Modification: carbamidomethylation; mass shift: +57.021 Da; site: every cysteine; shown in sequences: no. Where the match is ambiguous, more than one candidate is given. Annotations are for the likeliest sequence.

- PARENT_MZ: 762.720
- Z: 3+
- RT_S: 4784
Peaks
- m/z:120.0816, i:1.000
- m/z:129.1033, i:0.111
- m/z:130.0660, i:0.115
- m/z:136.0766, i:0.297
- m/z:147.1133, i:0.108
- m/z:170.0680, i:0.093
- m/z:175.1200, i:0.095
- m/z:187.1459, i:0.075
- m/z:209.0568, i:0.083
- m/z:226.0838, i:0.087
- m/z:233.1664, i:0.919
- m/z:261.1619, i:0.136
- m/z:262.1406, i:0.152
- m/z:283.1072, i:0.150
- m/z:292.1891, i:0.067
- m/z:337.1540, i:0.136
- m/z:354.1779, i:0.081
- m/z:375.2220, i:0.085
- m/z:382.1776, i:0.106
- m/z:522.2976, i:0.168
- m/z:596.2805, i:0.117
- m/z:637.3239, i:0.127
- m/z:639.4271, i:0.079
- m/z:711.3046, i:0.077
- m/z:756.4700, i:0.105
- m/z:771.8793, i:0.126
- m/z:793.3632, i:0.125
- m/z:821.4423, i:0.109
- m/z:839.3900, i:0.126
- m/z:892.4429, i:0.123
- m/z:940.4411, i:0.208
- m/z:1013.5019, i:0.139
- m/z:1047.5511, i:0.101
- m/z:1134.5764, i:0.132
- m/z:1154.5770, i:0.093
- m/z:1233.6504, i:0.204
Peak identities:
- y1, 147.1133
- y2, 262.1406
- y3, 375.2220
- y4, 522.2976
- y5, 637.3239
- y7, 821.4423
- y9, 1047.5511
- y10, 1134.5764
- y11, 1233.6504
- y18 2+, 1013.5019
- b2, 261.1619
- b8, 940.4411
- y1-H2O, 129.1033
- a2, 233.1664
- imm F, 120.0816
Possible peptides:
  FINADNQHLVSPEAIDFLDK, 99%
Modifications: none
Share of listed intensity explained: 61%
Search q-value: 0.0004
Measured neutral mass: 2285.138 Da
Order taken from the database: F1-I2, N3-H8, P12-E13, A14-I15

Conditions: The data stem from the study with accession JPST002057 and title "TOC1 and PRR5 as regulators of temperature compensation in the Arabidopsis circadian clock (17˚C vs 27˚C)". Species: Arabidopsis thaliana. Proteolysis was carried out with trypsin. Instrument: Orbitrap Exploris 480; fragmentation: HCD.